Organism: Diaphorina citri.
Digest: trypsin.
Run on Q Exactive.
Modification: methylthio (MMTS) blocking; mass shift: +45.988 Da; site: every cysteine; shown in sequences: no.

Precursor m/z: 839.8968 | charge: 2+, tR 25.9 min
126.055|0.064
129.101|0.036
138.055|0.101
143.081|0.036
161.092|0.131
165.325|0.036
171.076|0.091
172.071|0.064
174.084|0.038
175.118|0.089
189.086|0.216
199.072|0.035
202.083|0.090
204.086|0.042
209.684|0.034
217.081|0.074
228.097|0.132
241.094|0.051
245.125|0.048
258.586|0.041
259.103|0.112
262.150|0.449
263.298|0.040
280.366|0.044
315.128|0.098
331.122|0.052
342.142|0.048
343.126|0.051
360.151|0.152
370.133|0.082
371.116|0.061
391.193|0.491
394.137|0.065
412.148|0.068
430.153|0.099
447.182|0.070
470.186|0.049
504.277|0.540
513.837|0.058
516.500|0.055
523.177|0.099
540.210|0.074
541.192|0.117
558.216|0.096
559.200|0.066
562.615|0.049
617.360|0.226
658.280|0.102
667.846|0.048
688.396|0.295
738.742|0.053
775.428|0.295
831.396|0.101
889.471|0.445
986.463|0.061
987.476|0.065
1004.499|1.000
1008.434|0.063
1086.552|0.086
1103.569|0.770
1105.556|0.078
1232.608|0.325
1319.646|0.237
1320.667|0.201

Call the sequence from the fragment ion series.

Precursor m/z 839.8968, charge 2+, neutral mass 1677.779 Da.

Reading the y ions from the C-terminus, with water plus a proton (19.018) as the start:
y1 175.118: +156.100 = R
y2 262.150: +87.032 = S
y3 391.193: +129.043 = E
y4 504.277: +113.084 = L/I
y5 617.360: +113.083 = L/I
y6 688.396: +71.036 = A
y7 775.428: +87.032 = S
y8 889.471: +114.043 = N
y9 1004.499: +115.028 = D
y10 1103.569: +99.070 = V
y11 1232.608: +129.039 = E
y12 1319.646: +87.038 = S
Subtracting the last y ion from MH+: 359.14 = a gap, left open

b ladder from the N-terminus, baseline proton = 1.007:
b2 189.086: +188.079 = a gap, perhaps G + M, or S + T
b4 360.151: +171.065 = a gap, perhaps G + N
b5 447.182: +87.031 = S

Result: [188.079][171.065]SEVDNSALLESR, incomplete where a mass is shown. Each L may be isoleucine.

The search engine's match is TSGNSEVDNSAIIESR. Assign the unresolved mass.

188.079 = TS (calculated 188.080)
171.065 = GN (calculated 171.064)
Its calculated mass is 1677.781 Da, and the precursor gives 1677.779.

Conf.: firm
Identified fragments: y9 at 1004.499; y10 at 1103.569; y4 at 504.277; y3 at 391.193; y2 at 262.150; y8 at 889.471; y11 at 1232.608; y7 at 775.428; y6 at 688.396; y12 at 1319.646; y5 at 617.360; b2 at 189.086; b4 at 360.151; b3-H2O at 228.097; a2 at 161.092; internal-SGN at 259.103; b5-NH3 at 430.153; b6-H2O at 558.216; b2-H2O at 171.076; internal-NS at 202.083; y1 at 175.118; internal-SE at 217.081; b5 at 447.182; b6-NH3 at 559.200; y9-NH3 at 987.476; internal-GN at 172.071; internal-NSE at 331.122; internal-SGN-H2O at 241.094; b4-NH3 at 343.126; b4-H2O at 342.142; y2-NH3 at 245.125; internal-SE-H2O at 199.072